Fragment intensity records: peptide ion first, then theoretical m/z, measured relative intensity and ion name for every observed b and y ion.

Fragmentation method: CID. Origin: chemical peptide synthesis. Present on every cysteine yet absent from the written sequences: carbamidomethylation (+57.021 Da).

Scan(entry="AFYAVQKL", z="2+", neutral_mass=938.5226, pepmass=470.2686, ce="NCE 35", mz=[219.113, 244.166, 260.197, 361.216, 382.176, 388.255, 404.721, 434.750, 453.213, 487.324, 552.282, 558.361, 680.340, 721.424, 808.435], intensity=[35, 1, 15, 19, 27, 17, 100, 9, 33, 27, 28, 38, 30, 100, 44], annotation=["b2", "y4 2+", "y2", "y6 2+", "b3", "y3", "b7 2+", "y7 2+", "b4", "y4", "b5", "y5", "b6", "y6", "b7"])

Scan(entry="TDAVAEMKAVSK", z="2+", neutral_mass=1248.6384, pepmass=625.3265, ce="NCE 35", mz=[217.082, 234.145, 288.119, 332.197, 333.213, 387.187, 404.250, 432.236, 458.225, 481.771, 508.758, 517.289, 532.345, 552.274, 574.803, 587.267, 663.386, 718.308, 792.428, 846.403, 863.466, 917.440, 962.534, 1016.508, 1033.571, 1103.540], intensity=[16, 10, 33, 1, 4, 11, 14, 10, 4, 15, 1, 90, 9, 3, 7, 8, 24, 6, 40, 5, 100, 7, 15, 26, 8, 6], annotation=["b2", "y2", "b3", "y6 2+", "y3", "b4", "y4", "y8 2+", "b5", "y9 2+", "b10 2+", "y10 2+", "y5", "b11 2+", "y11 2+", "b6", "y6", "b7", "y7", "b8", "y8", "b9", "y9", "b10", "y10", "b11"])

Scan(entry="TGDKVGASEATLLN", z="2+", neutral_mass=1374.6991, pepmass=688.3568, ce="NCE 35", mz=[246.145, 274.103, 315.166, 359.229, 402.198, 458.722, 460.277, 501.267, 509.246, 531.314, 551.809, 558.288, 565.788, 609.322, 622.330, 629.325, 660.356, 716.357, 747.388, 818.425, 845.400, 875.447, 916.437, 974.515, 1017.485, 1102.610, 1130.569, 1243.653], intensity=[11, 1, 1, 5, 12, 3, 8, 14, 8, 7, 10, 11, 35, 5, 100, 23, 33, 12, 8, 3, 12, 12, 23, 4, 16, 3, 42, 10], annotation=["y2", "b3", "b7 2+", "y3", "b4", "b10 2+", "y4", "b5", "b11 2+", "y5", "y11 2+", "b6", "b12 2+", "y12 2+", "b13 2+", "b7", "y6", "b8", "y7", "y8", "b9", "y9", "b10", "y10", "b11", "y11", "b12", "b13"])

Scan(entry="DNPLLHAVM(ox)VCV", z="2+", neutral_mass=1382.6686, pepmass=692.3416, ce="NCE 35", mz=[278.117, 377.185, 440.214, 504.253, 524.221, 553.787, 577.807, 623.289, 633.802, 761.394, 831.385, 860.462, 944.469, 1007.498, 1106.566, 1154.606], intensity=[25, 7, 1, 44, 11, 69, 11, 2, 100, 2, 3, 22, 1, 21, 65, 2], annotation=["y2", "y3", "b4", "b9 2+", "y4", "b10 2+", "y10 2+", "y5", "b11 2+", "b7", "y7", "b8", "y8", "b9", "b10", "y10"])

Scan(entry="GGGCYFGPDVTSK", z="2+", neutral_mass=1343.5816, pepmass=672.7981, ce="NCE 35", mz=[234.145, 332.102, 335.193, 352.185, 434.261, 495.166, 587.266, 615.777, 642.234, 644.287, 646.341, 699.255, 703.362, 850.430, 911.335, 1010.404, 1013.494, 1111.451, 1198.483], intensity=[3, 6, 17, 3, 5, 17, 8, 6, 49, 1, 22, 8, 100, 61, 4, 20, 25, 7, 3], annotation=["y2", "b4", "y3", "y7 2+", "y4", "b5", "y10 2+", "y11 2+", "b6", "y12 2+", "y6", "b7", "y7", "y8", "b9", "b10", "y9", "b11", "b12"])

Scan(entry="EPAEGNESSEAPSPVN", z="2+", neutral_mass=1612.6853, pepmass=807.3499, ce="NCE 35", mz=[329.182, 416.214, 513.267, 584.304, 598.247, 713.346, 727.289, 814.321, 887.411, 901.353, 1016.453, 1030.396, 1101.433, 1187.517, 1198.486, 1285.518, 1316.560, 1481.639], intensity=[21, 2, 76, 55, 2, 5, 12, 1, 7, 4, 2, 54, 100, 2, 1, 34, 2, 5], annotation=["y3", "y4", "y5", "y6", "b6", "y7", "b7", "b8", "y9", "b9", "y10", "b10", "b11", "y12", "b12", "b13", "y13", "b15"])

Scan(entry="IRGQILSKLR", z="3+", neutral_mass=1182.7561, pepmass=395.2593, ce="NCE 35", mz=[135.600, 175.119, 208.653, 228.140, 252.169, 284.682, 288.203, 308.711, 327.214, 341.224, 365.253, 384.740, 416.298, 455.272, 457.793, 503.330, 505.329, 535.843, 568.357, 616.414, 681.441, 768.473], intensity=[1, 4, 1, 3, 12, 4, 14, 14, 18, 4, 5, 5, 14, 26, 3, 100, 6, 3, 63, 19, 9, 3], annotation=["b2 2+", "y1", "y3 2+", "b4 2+", "y4 2+", "b5 2+", "y2", "y5 2+", "b3", "b6 2+", "y6 2+", "b7 2+", "y3", "b4", "y8 2+", "y4", "b9 2+", "y9 2+", "b5", "y5", "b6", "b7"])